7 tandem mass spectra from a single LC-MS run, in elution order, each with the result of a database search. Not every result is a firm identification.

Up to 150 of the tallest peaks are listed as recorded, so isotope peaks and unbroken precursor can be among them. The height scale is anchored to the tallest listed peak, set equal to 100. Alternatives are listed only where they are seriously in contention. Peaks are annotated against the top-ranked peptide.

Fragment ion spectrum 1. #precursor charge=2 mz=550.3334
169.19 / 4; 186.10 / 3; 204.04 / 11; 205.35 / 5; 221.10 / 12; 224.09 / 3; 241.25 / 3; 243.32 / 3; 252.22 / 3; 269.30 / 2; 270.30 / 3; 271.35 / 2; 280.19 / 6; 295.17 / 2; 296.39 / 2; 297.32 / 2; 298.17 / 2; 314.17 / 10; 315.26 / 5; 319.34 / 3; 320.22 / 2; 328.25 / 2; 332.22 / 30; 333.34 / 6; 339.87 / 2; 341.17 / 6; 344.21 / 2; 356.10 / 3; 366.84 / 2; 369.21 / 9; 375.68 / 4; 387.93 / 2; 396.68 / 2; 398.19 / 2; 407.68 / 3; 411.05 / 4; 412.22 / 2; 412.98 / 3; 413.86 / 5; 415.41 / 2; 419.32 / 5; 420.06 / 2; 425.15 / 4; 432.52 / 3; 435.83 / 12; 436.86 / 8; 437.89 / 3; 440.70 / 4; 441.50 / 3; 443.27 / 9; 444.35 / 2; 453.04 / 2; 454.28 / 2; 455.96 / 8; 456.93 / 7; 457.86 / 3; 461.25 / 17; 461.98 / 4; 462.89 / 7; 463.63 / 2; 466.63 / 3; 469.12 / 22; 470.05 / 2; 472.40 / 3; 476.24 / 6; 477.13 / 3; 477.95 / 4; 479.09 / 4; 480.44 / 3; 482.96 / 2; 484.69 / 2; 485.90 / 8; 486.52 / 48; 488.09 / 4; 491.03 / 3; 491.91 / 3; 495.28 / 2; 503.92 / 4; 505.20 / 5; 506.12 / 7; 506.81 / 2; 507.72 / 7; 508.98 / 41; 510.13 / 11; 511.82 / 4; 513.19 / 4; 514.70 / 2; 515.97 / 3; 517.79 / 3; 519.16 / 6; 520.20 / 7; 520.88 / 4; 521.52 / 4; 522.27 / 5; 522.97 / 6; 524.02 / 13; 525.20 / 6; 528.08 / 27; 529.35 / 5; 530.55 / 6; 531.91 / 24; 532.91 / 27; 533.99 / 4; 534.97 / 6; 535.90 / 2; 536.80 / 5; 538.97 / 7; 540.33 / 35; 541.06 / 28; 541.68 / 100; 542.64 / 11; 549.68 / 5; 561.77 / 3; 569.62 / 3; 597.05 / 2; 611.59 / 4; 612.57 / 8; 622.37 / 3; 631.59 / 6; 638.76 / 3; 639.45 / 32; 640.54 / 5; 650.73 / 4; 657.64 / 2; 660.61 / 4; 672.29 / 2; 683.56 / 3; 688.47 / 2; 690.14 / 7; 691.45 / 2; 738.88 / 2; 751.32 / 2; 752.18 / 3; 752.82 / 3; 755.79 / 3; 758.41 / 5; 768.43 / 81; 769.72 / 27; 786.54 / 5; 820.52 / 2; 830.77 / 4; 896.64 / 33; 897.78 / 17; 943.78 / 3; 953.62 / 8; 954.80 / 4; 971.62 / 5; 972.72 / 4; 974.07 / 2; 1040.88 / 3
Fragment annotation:
ion	m/z
y2 +K[Carbamidomethyl]K	332.22
y3 +E	461.25
b3 +RIA	341.17
b5 +QA	540.33
b6 +V	639.45
b7 +E	768.43
b8 +K[Carbamidomethyl]	953.62
y2-18	314.17
y3-18	443.27
b2-18	252.22
b5-18	522.27
b6-17	622.37
p-18^2+	541.68
y3-18 13C	444.35
b6 13C	640.54
b8 13C	954.80
Best match: RIAQAVEK[Carbamidomethyl]K
Probability: 60%
Next best: RIAQAVEKK[Carbamidomethyl] (confidence 15%); anything else (confidence 25%)
Same sequence; the site is what is uncertain.

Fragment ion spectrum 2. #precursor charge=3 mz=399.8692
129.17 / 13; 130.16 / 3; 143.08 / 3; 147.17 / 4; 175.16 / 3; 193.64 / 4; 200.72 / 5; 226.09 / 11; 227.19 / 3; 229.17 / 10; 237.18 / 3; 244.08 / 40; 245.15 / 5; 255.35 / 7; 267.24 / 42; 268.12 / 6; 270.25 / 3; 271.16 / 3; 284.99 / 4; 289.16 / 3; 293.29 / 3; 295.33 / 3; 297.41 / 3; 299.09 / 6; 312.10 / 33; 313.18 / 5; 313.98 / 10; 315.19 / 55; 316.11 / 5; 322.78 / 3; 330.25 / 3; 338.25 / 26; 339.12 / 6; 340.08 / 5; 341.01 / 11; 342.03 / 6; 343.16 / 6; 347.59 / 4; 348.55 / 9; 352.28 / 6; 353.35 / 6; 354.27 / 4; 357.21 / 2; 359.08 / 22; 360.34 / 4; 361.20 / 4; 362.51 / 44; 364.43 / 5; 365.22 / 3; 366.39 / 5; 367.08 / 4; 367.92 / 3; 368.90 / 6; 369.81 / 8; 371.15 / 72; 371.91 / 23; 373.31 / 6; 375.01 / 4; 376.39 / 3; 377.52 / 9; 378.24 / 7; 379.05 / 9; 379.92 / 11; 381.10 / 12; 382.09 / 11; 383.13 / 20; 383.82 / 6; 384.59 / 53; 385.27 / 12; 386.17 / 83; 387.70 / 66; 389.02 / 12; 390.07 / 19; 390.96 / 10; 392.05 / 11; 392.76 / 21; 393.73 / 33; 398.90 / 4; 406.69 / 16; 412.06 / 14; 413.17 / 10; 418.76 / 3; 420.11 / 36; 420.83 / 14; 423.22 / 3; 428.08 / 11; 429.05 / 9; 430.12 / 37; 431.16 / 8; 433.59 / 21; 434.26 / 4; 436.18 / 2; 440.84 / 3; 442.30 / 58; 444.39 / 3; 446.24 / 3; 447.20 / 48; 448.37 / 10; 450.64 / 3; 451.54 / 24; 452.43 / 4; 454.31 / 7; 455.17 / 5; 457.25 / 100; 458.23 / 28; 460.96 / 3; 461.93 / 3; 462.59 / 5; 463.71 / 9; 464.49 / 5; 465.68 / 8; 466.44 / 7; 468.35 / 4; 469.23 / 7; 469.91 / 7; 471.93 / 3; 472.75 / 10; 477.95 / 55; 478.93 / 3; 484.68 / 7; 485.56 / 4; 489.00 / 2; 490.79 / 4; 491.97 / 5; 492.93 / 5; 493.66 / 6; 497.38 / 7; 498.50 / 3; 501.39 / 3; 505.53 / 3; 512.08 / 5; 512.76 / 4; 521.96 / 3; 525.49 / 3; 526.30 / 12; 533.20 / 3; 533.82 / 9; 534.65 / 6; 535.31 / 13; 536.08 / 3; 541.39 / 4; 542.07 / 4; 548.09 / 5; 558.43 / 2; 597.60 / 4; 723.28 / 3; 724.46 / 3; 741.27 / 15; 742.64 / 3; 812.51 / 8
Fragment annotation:
ion	m/z
y6^2+	384.59
y7^2+ +D	442.30
y8^2+ +A	477.95
b2 +[Carbamidomethyl]-VS	244.08
b3 +A	315.19
b4 +D	430.12
b7^2+ +ARE	393.73
b9^2+ +QH	526.30
b2-18	226.09
a1 or y1-18	129.17
y3 or b4-18	412.06
b4 13C	431.16
Best match: [Carbamidomethyl]-VSADAREQHK
Probability: 40%
Next best: anything else (confidence 60%)

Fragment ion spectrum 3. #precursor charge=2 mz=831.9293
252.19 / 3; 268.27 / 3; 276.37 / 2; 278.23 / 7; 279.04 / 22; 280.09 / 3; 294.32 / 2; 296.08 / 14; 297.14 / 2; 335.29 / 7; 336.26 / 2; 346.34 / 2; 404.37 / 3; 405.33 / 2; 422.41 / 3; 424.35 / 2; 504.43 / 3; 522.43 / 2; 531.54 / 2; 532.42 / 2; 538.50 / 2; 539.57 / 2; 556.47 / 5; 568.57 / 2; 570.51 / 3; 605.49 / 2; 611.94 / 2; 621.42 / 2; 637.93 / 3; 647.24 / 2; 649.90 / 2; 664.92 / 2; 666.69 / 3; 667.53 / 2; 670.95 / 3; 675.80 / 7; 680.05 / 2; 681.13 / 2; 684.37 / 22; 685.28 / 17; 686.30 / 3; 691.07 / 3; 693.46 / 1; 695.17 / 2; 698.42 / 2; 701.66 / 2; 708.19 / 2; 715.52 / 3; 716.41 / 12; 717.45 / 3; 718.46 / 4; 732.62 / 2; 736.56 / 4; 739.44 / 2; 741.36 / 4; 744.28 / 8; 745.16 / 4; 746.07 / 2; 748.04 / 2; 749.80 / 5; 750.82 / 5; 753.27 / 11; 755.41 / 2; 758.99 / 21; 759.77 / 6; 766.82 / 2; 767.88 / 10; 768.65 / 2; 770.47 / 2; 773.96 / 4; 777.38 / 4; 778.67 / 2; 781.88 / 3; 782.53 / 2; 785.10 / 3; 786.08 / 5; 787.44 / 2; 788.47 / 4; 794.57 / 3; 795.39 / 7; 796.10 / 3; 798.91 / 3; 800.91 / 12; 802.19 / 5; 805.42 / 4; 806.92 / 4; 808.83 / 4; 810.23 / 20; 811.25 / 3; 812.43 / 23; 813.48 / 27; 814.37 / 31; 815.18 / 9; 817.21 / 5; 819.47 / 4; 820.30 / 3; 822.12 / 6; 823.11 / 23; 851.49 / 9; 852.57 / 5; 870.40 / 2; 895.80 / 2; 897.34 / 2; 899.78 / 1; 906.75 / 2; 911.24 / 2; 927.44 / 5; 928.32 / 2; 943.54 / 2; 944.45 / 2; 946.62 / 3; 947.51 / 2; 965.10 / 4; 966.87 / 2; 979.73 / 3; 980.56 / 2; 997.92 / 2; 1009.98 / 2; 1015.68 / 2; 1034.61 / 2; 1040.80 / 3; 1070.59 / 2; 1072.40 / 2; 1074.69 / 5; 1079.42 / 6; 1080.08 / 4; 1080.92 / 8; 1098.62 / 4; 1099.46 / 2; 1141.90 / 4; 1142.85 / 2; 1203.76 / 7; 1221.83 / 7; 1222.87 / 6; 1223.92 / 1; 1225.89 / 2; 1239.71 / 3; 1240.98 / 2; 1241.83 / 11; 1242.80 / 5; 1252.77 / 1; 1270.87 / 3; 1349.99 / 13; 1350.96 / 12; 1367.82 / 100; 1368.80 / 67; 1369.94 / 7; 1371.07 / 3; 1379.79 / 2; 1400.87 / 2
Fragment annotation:
ion	m/z
y2 +FK	294.32
y3 +K	422.41
y5 +FD	684.37
y6 +K	812.43
y7 +D	927.44
y11	1367.82
y12^2+ +H	753.27
b2 +[Carbamidomethyl]-TH	296.08
b7	851.49
b10 +KFD	1241.83
b12^2+ +KF	758.99
y3-18	404.37
y6-18	794.57
b2-18	278.23
b6-18	718.46
a2	268.27
p-18^2+	823.11
b7 13C	852.57
y7 13C	928.32
b10 13C	1242.80
y11 13C	1368.80
Best match: [Carbamidomethyl]-THPETLDKFDKFK
Probability: 40%
Next best: TH[Carbamidomethyl]PETLDKFDKFK (confidence 30%); anything else (confidence 30%)
Same sequence; the site is what is uncertain.

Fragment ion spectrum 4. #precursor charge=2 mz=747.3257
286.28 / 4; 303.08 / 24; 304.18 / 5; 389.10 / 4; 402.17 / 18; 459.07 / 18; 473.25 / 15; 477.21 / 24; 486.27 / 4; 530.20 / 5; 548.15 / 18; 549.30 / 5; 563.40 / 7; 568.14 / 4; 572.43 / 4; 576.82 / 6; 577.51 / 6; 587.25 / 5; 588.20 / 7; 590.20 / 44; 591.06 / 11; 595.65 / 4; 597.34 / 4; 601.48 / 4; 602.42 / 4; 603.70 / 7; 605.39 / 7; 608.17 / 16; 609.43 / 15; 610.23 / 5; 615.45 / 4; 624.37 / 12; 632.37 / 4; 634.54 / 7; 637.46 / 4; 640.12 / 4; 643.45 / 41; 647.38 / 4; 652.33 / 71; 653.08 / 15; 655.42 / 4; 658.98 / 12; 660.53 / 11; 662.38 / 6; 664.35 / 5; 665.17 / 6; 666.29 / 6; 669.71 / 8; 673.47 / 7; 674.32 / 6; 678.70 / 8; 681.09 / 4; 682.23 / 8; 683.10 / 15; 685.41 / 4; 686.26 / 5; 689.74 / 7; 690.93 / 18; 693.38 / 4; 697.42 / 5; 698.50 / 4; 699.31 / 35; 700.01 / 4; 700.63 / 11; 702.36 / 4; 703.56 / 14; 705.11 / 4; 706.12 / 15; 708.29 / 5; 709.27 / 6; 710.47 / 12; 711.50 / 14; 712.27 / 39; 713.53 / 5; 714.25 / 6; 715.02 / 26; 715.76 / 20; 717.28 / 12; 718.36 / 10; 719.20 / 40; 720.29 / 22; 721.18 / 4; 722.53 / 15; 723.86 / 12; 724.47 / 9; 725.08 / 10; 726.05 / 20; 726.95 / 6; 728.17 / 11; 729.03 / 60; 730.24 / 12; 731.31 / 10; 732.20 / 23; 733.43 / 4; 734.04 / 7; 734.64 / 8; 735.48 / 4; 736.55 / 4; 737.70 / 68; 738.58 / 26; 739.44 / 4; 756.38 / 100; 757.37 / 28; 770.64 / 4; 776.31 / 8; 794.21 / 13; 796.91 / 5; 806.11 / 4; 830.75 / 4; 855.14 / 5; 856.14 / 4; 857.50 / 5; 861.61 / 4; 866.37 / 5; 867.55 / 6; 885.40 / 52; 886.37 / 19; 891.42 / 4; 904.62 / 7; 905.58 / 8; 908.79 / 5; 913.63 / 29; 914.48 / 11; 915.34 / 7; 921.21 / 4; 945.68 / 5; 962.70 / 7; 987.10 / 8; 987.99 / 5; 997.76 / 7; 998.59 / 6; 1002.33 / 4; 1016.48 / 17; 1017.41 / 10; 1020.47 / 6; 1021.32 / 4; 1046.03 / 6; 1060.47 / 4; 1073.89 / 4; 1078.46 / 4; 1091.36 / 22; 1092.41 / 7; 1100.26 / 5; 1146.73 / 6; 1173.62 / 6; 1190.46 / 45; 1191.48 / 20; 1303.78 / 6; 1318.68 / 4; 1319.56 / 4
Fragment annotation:
ion	m/z
y2 +QR	303.08
y3 +V	402.17
y4 +A	473.25
y6 +PE	699.31
y7 +G	756.38
y8 +E	885.40
y9 +M	1016.48
y12^2+ +EGT	652.33
b12	1319.56
y12-18^2+	643.45
y7 13C	757.37
y8 13C	886.37
y9 13C	1017.41
Best match: [Carbamyl]-M[Oxidation]EGTMEGPEAVQR
Probability: 60%
Next best: [Carbamyl]-MEGTM[Oxidation]EGPEAVQR (confidence 25%); anything else (confidence 15%)
Same sequence; the site is what is uncertain.

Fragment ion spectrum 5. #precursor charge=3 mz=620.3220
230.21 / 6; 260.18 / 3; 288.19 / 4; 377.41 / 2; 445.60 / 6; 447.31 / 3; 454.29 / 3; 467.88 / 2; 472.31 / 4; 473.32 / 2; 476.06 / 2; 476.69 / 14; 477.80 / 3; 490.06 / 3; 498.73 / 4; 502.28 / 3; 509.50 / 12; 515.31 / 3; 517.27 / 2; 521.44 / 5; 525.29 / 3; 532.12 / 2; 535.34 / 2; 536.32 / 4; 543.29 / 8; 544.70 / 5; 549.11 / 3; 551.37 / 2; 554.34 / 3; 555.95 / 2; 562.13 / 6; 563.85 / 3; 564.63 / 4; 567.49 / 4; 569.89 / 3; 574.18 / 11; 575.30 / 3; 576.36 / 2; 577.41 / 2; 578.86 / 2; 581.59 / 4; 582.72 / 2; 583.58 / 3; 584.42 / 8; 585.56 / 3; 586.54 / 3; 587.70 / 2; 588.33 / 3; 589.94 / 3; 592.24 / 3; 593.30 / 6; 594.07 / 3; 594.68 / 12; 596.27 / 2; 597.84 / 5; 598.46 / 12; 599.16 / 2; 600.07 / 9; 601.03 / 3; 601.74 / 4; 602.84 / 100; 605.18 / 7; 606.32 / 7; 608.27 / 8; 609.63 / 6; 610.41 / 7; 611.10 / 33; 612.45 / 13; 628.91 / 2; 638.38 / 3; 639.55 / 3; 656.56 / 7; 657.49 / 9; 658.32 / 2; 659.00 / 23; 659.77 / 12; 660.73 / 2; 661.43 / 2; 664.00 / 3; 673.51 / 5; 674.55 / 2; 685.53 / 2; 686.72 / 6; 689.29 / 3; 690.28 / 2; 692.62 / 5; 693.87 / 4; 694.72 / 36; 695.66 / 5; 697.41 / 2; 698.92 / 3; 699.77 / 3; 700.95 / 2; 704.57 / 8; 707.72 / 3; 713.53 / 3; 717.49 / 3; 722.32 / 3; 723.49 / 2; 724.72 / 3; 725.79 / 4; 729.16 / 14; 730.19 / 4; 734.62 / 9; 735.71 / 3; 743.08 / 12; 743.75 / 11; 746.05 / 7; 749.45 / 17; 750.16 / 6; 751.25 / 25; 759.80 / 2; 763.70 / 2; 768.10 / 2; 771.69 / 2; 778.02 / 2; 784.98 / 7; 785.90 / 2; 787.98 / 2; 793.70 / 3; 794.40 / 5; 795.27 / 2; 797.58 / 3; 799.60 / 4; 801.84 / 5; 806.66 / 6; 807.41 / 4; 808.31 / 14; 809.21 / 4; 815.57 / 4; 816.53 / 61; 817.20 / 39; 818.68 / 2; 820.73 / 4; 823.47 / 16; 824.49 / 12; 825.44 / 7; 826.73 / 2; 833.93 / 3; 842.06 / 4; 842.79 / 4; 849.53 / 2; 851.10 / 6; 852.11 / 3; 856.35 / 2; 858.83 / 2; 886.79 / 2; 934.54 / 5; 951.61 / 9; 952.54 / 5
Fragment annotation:
ion	m/z
y4	447.31
y9^2+	509.50
y10^2+ +E	574.18
y12^2+ +LG	659.00
y13^2+ +A	694.72
y14^2+ +L	751.25
b3 +ASA	230.21
b5 +EL	472.31
Best match: ASAELALGENN[Deamidated]EVLKSGR
Probability: 50%
Next best: ASAELALGEN[Deamidated]NEVLKSGR (confidence 45%)
Same sequence; the site is what is uncertain.

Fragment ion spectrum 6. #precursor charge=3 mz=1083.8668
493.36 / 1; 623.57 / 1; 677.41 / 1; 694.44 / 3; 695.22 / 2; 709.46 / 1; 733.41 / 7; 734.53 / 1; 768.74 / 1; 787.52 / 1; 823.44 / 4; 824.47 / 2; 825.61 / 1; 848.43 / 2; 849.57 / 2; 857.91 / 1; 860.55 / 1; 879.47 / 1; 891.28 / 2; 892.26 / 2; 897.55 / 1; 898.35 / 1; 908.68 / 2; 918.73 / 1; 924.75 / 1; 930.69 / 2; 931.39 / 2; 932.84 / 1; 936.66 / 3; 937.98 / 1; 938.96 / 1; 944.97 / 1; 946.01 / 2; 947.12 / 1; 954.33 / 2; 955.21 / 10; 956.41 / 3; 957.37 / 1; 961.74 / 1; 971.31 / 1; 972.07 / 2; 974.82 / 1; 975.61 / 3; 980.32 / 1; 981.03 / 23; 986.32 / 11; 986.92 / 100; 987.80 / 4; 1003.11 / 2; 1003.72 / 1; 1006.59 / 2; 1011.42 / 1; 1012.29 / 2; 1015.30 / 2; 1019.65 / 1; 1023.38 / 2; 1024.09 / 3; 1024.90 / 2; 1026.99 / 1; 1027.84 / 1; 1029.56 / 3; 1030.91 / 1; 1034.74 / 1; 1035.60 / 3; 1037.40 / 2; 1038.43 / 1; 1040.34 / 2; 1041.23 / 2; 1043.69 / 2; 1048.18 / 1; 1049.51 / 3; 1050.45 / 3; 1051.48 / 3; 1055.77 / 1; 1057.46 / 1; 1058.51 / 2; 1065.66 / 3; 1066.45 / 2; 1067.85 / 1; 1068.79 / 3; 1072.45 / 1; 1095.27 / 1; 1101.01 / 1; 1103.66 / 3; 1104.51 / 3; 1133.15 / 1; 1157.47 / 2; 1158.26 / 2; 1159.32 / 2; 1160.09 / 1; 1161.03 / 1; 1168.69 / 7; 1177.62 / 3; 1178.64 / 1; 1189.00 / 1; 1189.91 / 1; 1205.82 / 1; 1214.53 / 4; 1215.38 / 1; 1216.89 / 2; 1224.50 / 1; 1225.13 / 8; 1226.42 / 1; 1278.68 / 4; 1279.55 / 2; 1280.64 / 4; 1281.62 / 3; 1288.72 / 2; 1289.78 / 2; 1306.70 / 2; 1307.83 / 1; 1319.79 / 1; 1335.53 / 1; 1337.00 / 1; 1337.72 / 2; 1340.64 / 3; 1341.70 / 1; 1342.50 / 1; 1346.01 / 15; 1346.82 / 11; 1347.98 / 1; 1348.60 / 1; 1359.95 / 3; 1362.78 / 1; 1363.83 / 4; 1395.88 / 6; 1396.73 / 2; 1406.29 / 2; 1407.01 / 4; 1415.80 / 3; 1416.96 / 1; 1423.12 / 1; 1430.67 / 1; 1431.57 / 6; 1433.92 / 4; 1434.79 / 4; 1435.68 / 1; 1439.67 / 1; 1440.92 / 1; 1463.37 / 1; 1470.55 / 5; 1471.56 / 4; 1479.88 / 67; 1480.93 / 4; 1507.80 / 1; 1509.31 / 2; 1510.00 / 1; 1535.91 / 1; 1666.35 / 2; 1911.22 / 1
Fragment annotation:
ion	m/z
y5	694.44
y6 +E	823.44
y8 +LI	1049.51
y9 +K	1177.62
y10 +E	1306.70
y16^2+	1024.09
y18^2+ +EC[Carbamidomethyl]	1168.69
y19^2+ +I	1225.13
y21^2+ +NQ	1346.01
y22^2+ +V	1395.88
y24^2+ +PA	1479.88
y24^3+	986.92
b11	1340.64
b21^2+	1278.68
y10-18	1288.72
y24-18^3+	981.03
y6 13C	824.47
y9 13C	1178.64
y10-18 13C	1289.78
y10 13C	1307.83
b11 13C	1341.70
Best match: YKPAVNQIEC[Carbamidomethyl]HPYLTQ[Deamidated]EKLIEYC[Carbamidomethyl]HSK
Probability: 25%
Next best: YKPAVN[Deamidated]QIEC[Carbamidomethyl]HPYLTQEKLIEYC[Carbamidomethyl]HSK (confidence 10%); anything else (confidence 65%)
Same sequence; the site is what is uncertain.

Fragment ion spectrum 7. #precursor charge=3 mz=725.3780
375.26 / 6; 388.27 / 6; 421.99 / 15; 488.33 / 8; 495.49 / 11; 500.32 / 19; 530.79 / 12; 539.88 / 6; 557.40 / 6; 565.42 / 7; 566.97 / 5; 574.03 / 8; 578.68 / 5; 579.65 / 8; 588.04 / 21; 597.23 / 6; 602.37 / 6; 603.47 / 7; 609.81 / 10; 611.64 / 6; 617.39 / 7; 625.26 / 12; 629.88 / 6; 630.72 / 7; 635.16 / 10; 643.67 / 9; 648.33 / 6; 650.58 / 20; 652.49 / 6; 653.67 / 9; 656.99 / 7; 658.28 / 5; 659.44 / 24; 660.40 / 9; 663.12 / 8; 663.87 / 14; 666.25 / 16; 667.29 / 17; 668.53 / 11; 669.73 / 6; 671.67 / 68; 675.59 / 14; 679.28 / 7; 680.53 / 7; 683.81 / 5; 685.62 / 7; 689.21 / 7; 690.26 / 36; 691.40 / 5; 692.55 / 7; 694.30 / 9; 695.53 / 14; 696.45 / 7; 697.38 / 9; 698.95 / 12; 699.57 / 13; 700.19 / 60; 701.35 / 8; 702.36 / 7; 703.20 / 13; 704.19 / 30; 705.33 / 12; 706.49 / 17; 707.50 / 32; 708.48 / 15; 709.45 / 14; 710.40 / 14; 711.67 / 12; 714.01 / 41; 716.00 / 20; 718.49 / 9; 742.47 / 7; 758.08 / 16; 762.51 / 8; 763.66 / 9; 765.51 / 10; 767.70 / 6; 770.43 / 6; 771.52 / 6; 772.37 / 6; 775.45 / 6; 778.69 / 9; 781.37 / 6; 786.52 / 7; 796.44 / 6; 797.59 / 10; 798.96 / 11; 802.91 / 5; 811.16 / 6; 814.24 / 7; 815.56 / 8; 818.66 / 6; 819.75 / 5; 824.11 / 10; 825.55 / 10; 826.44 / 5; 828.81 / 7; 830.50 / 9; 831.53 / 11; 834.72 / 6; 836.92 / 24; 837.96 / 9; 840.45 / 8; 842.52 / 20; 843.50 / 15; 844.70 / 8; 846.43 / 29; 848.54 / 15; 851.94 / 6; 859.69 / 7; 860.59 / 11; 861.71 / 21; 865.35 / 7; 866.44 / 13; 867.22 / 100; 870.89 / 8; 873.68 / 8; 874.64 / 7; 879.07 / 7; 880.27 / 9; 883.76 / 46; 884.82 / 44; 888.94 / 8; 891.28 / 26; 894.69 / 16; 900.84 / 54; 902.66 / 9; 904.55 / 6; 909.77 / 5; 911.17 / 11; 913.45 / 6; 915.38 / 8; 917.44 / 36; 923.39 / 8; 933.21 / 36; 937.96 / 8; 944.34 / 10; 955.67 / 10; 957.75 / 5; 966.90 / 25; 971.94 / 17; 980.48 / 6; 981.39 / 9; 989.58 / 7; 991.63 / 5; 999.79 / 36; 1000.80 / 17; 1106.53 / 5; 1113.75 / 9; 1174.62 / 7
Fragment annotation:
ion	m/z
y3 +SLR	375.26
y4 +L	488.33
y5 +E	617.39
y6 +T	718.49
y7 +L	831.53
y8 +A	902.66
y10 +NP	1113.75
y13^2+ +VQA	706.49
b9	989.58
b9^2+	495.49
b10^2+ +A	530.79
b11 +N	1174.62
b11^2+	588.04
b4-17 or y9^2+	500.32
b13^2+ or y19^3+	671.67
y9 or b19^2+	999.79
Best match: C[Carbamidomethyl]KDISSAVQANPALTELSLR at M+1
Probability: 85%
Next best: anything else (confidence 15%)

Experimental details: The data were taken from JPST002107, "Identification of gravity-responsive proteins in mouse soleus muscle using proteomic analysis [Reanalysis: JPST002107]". Derived from Mus musculus. Proteomic study of mouse soleus muscle under altered gravity (spaceflight, hypergravity and hindlimb unloading) to find gravity-responsive proteins linked to muscle and bone loss. Muscles from male C57BL/6J mice were analysed against matched controls, and soluble and insoluble protein fractions appear to have been measured separately. Soleus muscle proteins, apparently split into soluble and insoluble fractions, tryptic digestion, LC-MS/MS data-dependent acquisition on LTQ Orbitrap Elite; Mascot search against UniProt, 1% FDR; label-free quantification in Progenesis. The proteins were cleaved with trypsin. The fragmentation method was CID, and the measurements were made on LTQ Orbitrap Elite. Low-resolution MS/MS; allow 0.5 m/z on fragment masses.